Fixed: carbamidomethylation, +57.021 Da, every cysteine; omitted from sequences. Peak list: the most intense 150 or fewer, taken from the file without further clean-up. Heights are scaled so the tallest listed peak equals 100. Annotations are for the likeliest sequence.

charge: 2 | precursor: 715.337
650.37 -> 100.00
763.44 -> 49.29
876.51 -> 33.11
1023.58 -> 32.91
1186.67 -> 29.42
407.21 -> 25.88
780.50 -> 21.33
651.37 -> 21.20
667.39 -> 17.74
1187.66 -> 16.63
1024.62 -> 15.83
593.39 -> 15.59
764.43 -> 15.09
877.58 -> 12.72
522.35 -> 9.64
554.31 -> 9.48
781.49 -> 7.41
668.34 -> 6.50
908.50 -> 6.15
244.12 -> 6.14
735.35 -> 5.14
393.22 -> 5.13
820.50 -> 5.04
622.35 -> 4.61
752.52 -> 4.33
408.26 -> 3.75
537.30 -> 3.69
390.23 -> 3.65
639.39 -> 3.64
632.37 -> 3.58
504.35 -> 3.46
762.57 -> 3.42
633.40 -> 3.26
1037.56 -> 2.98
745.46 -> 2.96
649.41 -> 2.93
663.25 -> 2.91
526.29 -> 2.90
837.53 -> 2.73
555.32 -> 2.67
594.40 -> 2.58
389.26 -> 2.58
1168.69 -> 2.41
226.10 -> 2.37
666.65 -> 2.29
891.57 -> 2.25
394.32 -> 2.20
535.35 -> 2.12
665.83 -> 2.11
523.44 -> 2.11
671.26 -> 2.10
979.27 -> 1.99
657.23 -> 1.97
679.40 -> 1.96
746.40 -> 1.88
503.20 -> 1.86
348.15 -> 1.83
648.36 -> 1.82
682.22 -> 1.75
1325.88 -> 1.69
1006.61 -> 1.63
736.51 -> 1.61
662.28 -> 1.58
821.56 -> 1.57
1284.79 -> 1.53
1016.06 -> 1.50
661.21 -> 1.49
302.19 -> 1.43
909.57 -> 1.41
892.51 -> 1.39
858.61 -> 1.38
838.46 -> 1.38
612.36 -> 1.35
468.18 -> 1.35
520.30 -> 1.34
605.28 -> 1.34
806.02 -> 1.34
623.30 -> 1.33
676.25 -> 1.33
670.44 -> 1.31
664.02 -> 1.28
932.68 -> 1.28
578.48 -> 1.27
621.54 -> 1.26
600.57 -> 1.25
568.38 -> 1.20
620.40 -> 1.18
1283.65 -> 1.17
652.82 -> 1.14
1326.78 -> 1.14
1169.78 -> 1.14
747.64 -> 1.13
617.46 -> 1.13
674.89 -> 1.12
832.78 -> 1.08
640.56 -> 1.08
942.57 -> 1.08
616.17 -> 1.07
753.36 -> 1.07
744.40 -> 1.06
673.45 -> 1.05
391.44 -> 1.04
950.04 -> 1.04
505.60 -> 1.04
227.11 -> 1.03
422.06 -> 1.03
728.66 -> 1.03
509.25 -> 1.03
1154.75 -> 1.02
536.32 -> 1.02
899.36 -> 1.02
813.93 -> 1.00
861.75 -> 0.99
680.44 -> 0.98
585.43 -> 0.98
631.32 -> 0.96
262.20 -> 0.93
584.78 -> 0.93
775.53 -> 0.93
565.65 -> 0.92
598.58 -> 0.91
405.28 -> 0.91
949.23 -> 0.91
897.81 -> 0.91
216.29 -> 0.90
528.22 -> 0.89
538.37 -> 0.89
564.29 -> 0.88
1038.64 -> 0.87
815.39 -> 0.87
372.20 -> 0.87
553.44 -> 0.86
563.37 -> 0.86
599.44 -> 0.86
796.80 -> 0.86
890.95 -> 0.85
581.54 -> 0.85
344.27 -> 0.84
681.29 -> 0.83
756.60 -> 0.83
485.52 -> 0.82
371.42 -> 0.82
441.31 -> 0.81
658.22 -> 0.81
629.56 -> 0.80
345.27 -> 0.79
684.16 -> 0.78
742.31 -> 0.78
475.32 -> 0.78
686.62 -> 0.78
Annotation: 393.22: y(3) +MDK, 522.35: y(4) +E, 593.39: y(5) +A, 650.37: y(6) +G, 763.44: y(7) +I, 876.51: y(8) +L, 1023.58: y(9) +F, 1186.67: y(10) +Y, 244.12: b(2) +NE, 407.21: b(3) +Y, 554.31: b(4) +F, 667.39: b(5) +L, 780.50: b(6) +I, 837.53: b(7) +G, 908.50: b(8) +A, 1037.56: b(9) +E, 504.35: y(4)-H2O, 632.37: y(6)-H2O, 745.46: y(7)-H2O, 226.10: b(2)-H2O, 389.26: b(3)-H2O, 390.23: b(3)-NH3, 537.30: b(4)-NH3, 649.41: b(5)-H2O, 762.57: b(6)-H2O, 820.50: b(7)-NH3, 891.57: b(8)-NH3, 526.29: a(4), 639.39: a(5), 752.52: a(6), 408.26: b(3) isotope, 523.44: y(4) isotope, 538.37: b(4)-NH3 isotope, 555.32: b(4) isotope, 594.40: y(5) isotope, 651.37: y(6) isotope, 668.34: b(5) isotope, 764.43: y(7) isotope, 781.49: b(6) isotope, 821.56: b(7)-NH3 isotope, 838.46: b(7) isotope, 877.58: y(8) isotope, 892.51: b(8)-NH3 isotope, 909.57: b(8) isotope, 1024.62: y(9) isotope, 1038.64: b(9) isotope, 1187.66: y(10) isotope
Rank 1: NEYFLIGAEMDK
How sure: 99%
Other possibilities: none in contention
Modifications: none | Intensity explained: 80% | Bond coverage: 8 of 11 | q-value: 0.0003 | Precursor neutral mass: 1428.659 Da | Order taken from the database: N1-E2, M10-K12

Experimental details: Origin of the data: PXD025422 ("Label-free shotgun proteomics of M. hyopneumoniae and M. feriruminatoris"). The study covers Mesomycoplasma hyopneumoniae 232 and Mycoplasma feriruminatoris. Sample conditions: strain: 232; material: cells; medium: Hayflick medium without glucose with 0.5% sodium pyruvate; time: 48 h growth. Digestion enzyme: trypsin. Spectra were acquired by CID fragmentation; the instrument was LTQ Orbitrap Velos. MS2 resolution: low (0.5 m/z tolerance).